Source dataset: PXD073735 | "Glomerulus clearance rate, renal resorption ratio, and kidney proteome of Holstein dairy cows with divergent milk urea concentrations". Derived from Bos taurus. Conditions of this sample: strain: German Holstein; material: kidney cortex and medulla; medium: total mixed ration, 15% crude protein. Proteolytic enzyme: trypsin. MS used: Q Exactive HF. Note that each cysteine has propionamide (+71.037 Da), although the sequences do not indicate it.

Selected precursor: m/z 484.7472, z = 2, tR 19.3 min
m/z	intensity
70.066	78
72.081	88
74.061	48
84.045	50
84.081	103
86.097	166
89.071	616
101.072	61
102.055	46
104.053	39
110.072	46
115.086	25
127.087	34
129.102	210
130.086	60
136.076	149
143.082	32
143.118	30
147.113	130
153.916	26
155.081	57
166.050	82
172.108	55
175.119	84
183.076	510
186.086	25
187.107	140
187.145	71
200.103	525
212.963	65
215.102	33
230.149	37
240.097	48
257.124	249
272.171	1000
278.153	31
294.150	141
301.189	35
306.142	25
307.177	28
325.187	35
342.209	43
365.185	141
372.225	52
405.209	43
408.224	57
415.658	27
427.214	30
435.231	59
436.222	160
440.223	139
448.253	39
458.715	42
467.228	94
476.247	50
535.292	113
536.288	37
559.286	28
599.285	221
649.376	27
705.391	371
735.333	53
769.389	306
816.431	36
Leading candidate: AQGLYAAM[Oxidation]K
Est. probability: 99%
Chemical formula: C42H69N11O13S
Calculated monoisotopic mass: 967.4797 Da
Precursor error: +0.1 ppm
Explained intensity: 51%
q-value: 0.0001
From protein: Epiplakin 1 (EPPK1, A0A3Q1LMV9)
Organism: Bos taurus
Precursor neutral mass: 967.480 Da
Labelled peaks: 147.113 y1, 294.150 y2, 365.185 y3, 436.222 y4, 599.285 y5, 769.389 y7, 200.103 b2, 257.124 b3, 129.102 y1-H2O, 130.086 y1-NH3, 230.149 y2-CH4SO, 301.189 y3-CH4SO, 372.225 y4-CH4SO, 705.391 y7-CH4SO, 183.076 b2-NH3, 240.097 b3-NH3, 172.108 a2, 306.142 int YAA, 84.045 imm Q-NH3, 84.081 imm K-NH3, 86.097 imm L/I, 101.072 imm Q, 104.053 imm M, 136.076 imm Y